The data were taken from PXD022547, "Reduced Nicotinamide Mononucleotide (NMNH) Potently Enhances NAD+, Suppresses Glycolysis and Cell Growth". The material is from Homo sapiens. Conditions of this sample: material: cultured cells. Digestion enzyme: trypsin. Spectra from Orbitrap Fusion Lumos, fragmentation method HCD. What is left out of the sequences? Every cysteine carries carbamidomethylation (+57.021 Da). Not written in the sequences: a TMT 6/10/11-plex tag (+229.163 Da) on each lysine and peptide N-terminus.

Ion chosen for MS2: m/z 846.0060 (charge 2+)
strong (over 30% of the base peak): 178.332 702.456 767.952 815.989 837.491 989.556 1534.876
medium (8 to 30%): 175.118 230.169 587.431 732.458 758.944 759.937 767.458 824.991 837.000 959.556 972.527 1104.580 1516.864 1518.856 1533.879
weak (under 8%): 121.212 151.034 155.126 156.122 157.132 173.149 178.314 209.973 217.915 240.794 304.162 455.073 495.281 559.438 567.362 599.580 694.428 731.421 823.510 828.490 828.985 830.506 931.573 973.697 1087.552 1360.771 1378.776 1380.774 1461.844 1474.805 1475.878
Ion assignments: {"837.491": "parent-NH3++", "989.556": "y(6)+", "702.456": "b(2)+", "837.000": "parent-H2O++", "230.169": "intact tag", "175.118": "y(1)+", "732.458": "y(4)+", "758.944": "b(7)++", "1104.580": "y(7)+", "959.556": "b(4)+", "972.527": "y(6)-NH3+", "587.431": "b(1)+", "694.428": "b(6)++", "830.506": "b(3)+", "1087.552": "y(7)-NH3+", "495.281": "y(6)++", "559.438": "a(1)+", "304.162": "y(2)+"}
ID: KDQEAKER
Est. probability: 99%
Alternative assignments: none close
Modified residues: only the fixed ones
Formula: C64[13C]12H130N17[15N]3O22
Calculated mass: 1689.9982 Da
Share of listed intensity explained: 51%
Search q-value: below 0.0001
Taxon: Homo sapiens
Order not fixed by the main ion series: A5-K6